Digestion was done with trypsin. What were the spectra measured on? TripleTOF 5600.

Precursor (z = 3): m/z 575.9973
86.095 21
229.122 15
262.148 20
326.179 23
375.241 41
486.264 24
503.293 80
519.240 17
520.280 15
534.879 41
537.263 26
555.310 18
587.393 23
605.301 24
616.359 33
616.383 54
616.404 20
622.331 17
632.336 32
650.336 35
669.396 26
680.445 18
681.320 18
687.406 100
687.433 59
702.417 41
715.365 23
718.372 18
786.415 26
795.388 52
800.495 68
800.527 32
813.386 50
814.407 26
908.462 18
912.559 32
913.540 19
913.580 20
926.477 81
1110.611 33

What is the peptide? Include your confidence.
EVGHNIYILALQLSR (firm, 99%)

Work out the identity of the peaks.
687.41 = y6+ | 926.48 = b8+ | 503.29 = y4+ | 800.50 = y7+ | 616.38 = y5+ | 795.39 = b7-H2O+ | 813.39 = b7+ | 375.24 = y3+ | 650.34 = b6+ | 1110.61 = b10+ | 669.40 = y6-H2O+ | 486.26 = y4-NH3+ | 86.10 = immonium L/I | 262.15 = y2+ | 913.58 = y8+ | 908.46 = b8-H2O+ | 622.33 = a6+ | 519.24 = b5-H2O+ | 229.12 = b2+ | 520.28 = b9++

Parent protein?
Inositol 1,4,5-trisphosphate-gated calcium channel ITPR3 (ITPR3, Q14573), residues 2048 to 2062.

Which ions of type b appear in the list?
b2, b6, b7, b8, b9 and b10.